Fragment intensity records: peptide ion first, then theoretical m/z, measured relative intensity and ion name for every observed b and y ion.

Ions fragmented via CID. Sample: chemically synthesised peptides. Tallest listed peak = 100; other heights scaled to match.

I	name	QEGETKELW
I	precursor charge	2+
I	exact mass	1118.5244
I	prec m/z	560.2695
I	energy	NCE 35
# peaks
205.097|100 <y_1>
676.366|80 <y_5>
915.442|58 <b_8>
862.430|56 <y_7>
575.319|25 <y_4>
318.181|22 <y_2>
258.108|16 <b_2>
444.173|10 <b_4>
458.225|10 <b_8++>
431.719|9 <y_7++>
545.220|7 <b_5>
447.224|7 <y_3>
288.163|5 <y_4++>
805.409|4 <y_6>
802.358|4 <b_7>
673.315|3 <b_6>
991.473|2 <y_8>
315.130|2 <b_3>
496.240|2 <y_8++>
403.208|1 <y_6++>
337.161|1 <b_6++>
338.687|1 <y_5++>
//

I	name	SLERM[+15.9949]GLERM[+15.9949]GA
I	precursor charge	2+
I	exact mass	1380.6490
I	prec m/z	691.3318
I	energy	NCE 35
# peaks
526.752|100 <y_9++>
932.451|39 <b_8>
450.213|38 <y_4>
486.267|31 <b_4>
544.779|23 <b_9++>
591.274|20 <y_10++>
633.302|15 <b_5>
647.816|9 <y_11++>
896.396|7 <y_8>
749.361|7 <y_7>
294.112|5 <y_3>
803.408|5 <b_7>
579.255|4 <y_5>
1088.552|4 <b_9>
330.166|4 <b_3>
201.123|1 <b_2>
466.729|1 <b_8++>
//

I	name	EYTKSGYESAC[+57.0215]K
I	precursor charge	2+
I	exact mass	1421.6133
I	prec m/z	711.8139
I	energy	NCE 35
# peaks
901.372|100 <y_8>
814.340|42 <y_7>
565.761|39 <y_10++>
465.213|27 <y_4>
647.293|21 <y_11++>
1029.467|17 <y_9>
307.143|15 <y_2>
594.255|13 <y_5>
1130.515|12 <y_10>
515.237|12 <y_9++>
666.309|8 <b_6>
757.319|7 <y_6>
1276.515|6 <b_11>
638.761|6 <b_11++>
1116.484|5 <b_10>
958.415|5 <b_8>
609.288|5 <b_5>
522.256|4 <b_4>
378.181|4 <y_3>
394.161|3 <b_3>
829.373|3 <b_7>
1045.447|3 <b_9>
293.113|2 <b_2>
523.227|1 <b_9++>
451.190|1 <y_8++>
379.163|1 <y_6++>
558.746|1 <b_10++>
1293.578|1 <y_11>
415.190|1 <b_7++>
333.658|1 <b_6++>
//

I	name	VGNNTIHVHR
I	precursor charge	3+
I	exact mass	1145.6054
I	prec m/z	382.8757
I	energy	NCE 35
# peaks
495.765|100 <y_8++>
274.656|22 <y_4++>
438.744|19 <y_7++>
157.097|19 <b_2>
548.305|13 <y_4>
331.198|11 <y_5++>
411.246|10 <y_3>
368.690|10 <b_7++>
486.231|9 <b_5>
486.754|9 <b_9++>
175.119|8 <y_1>
312.178|6 <y_2>
271.140|2 <b_3>
736.374|2 <b_7>
661.389|1 <y_5>
418.225|1 <b_8++>
599.315|1 <b_6>
156.593|1 <y_2++>
762.437|1 <y_6>
206.127|1 <y_3++>
381.722|1 <y_6++>
385.183|1 <b_4>
//